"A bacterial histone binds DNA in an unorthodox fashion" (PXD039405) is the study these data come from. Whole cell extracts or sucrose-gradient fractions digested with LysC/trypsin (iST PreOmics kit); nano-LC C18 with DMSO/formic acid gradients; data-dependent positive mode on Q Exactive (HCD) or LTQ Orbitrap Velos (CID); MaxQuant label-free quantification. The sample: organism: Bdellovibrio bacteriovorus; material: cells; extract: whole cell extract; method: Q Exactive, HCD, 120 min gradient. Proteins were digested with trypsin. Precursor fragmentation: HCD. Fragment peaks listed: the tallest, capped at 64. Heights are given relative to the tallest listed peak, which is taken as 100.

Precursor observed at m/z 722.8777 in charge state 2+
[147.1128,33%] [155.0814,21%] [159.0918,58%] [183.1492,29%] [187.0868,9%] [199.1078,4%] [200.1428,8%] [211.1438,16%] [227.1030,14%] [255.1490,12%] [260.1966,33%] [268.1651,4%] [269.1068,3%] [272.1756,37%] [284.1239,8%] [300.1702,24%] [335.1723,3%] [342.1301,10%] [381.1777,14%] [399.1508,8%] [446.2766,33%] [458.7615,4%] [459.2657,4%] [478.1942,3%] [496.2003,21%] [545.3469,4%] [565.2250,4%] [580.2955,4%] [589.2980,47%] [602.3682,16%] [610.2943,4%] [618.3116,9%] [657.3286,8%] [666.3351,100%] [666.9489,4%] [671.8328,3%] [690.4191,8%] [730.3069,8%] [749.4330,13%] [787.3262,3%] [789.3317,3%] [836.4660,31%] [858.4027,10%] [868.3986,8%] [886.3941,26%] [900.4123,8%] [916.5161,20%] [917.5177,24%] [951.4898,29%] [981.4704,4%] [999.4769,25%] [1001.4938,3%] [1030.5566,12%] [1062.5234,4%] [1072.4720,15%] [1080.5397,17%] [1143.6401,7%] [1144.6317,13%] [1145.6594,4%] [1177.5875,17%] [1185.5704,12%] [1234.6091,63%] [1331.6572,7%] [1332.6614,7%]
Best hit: LPGPEDSFGVWLK (confidence 99%)
Modifications: none
Calculated monoisotopic mass: 1443.7398 Da
Precursor error: +0.7 ppm
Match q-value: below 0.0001
Interpreted peaks: 147.1128 = y1, 155.0814 = internal PG, 159.0918 = W immonium, 183.1492 = a2, 199.1078 = internal PE-CO, 211.1438 = b2, 227.1030 = internal PE, 260.1966 = y2, 268.1651 = b3, 272.1756 = internal WL-CO, 284.1239 = internal GPE, 300.1702 = internal WL, 342.1301 = internal PED, 381.1777 = internal PGPE, 399.1508 = internal GPED, 446.2766 = y3, 496.2003 = internal PGPED, 545.3469 = y4, 580.2955 = y10-H2O++, 589.2980 = y10++, 602.3682 = y5, 657.3286 = y12-H2O++, 666.3351 = y12++, 749.4330 = y6, 836.4660 = y7, 900.4123 = b9, 951.4898 = y8, 981.4704 = b10-H2O, 999.4769 = b10, 1062.5234 = y9-H2O, 1080.5397 = y9, 1177.5875 = y10, 1234.6091 = y11, 1331.6572 = y12, 1332.6614 = y12 isotope